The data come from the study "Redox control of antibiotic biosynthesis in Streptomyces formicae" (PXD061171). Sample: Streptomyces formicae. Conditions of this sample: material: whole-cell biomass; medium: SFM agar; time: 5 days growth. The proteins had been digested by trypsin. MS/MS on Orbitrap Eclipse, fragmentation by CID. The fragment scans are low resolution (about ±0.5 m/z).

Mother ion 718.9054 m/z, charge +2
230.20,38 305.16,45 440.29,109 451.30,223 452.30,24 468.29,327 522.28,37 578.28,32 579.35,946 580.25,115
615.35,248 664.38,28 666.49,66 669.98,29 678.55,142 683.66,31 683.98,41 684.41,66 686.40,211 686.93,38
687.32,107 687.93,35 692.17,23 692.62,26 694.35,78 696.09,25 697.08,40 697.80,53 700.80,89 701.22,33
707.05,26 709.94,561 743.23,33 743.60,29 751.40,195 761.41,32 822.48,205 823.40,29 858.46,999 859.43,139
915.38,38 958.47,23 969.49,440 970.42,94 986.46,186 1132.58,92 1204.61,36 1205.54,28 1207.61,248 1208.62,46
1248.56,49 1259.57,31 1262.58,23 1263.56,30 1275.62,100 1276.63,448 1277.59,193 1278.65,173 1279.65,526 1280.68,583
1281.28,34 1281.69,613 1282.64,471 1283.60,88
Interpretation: (+304.21)-YFAGDGAK(+304.21) (very high, 99%)
Elemental formula: C54[13C]14H103N11[15N]4O18; Precursor mass error: +0.4 ppm; Share of listed intensity explained: 52%; Cleavages seen: 7 of 7; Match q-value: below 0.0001; Precursor neutral mass: 1435.796 Da
Annotated peaks: {"858.46": "b5", "579.35": "y3", "709.94": "prec-18^2", "969.49": "y7", "468.29": "b1", "615.35": "b2", "451.30": "y1", "686.40": "b3", "822.48": "y6", "751.40": "y5", "986.46": "b7", "859.43": "b5 13C", "580.25": "y3 13C", "440.29": "a1", "970.42": "y7 13C", "694.35": "y4", "915.38": "b6", "522.28": "y2", "823.40": "y6 13C", "452.30": "y1 13C", "958.47": "a7"}